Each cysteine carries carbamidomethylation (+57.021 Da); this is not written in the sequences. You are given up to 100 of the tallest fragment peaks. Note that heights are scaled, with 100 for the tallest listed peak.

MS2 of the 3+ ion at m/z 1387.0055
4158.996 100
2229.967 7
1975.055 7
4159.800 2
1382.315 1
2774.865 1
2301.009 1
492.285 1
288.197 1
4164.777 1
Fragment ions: y2 (288.20), b5 (492.29), y21 (2229.97), y22 (2301.01), prec (4159.00)
Matches:
* GHIAILTLNRPDAMNALGAPGDGDQVAAACEAINDDQDIR | 60%

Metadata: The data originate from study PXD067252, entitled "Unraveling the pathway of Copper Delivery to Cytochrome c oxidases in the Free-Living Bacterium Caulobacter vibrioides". The sample under study is from Caulobacter vibrioides NA1000. The protease here was trypsin. Analysis was carried out on timsTOF Pro.